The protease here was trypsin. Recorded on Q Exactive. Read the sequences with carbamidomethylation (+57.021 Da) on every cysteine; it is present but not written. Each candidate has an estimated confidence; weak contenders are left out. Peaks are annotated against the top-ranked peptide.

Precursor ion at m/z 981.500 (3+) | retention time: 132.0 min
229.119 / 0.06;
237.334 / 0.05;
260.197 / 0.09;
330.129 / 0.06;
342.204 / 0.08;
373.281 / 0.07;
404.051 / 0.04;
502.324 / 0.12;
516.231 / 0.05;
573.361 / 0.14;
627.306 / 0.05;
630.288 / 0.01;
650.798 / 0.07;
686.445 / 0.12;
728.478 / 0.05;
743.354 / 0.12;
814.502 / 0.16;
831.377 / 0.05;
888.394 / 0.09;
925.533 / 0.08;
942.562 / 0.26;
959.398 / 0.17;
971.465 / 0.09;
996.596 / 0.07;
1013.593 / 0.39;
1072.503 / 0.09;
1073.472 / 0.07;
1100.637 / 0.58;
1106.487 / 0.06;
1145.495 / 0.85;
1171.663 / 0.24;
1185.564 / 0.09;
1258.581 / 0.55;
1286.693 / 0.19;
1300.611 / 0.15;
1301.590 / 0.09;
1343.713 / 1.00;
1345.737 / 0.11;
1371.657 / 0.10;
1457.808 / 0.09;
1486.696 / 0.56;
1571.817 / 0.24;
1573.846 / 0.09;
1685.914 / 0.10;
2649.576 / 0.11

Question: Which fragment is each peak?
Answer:
260.20: y2 +LK
373.28: y3 +I
502.32: y4 +E
573.36: y5 +A
686.45: y6 +L
814.50: y7 +Q
942.56: y8 +Q
1013.59: y9 +A
1100.64: y10 +S
1171.66: y11 +A
1286.69: y12 +D
1343.71: y13 +G
1571.82: y15 +DI
516.23: b5
888.39: b8 +KED
1145.50: b10 +EQ
1258.58: b11 +I
1371.66: b12 +L
1486.70: b13 +D
1185.56: b22^2
925.53: y8-17
627.31: b6-17
229.12: internal LD
330.13: internal VN[+0.9840]D
342.20: internal ILD

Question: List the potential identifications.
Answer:
1) SVN[+0.9840]DVKEDEQILDIGDASAQQLAEILK, highly likely, 90%

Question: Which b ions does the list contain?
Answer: b5, b8, b10, b11, b12, b13 and b22.

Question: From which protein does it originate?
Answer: Phosphoglycerate kinase (pgk, P65702, Salmonella typhimurium), residues 273 to 299; it is shared, with other genes numbering 4.

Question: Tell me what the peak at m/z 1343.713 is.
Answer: The ion y13 gives the peak at m/z 1343.713; it corresponds to the last 13 residues (GDASAQQLAEILK), charge 1+.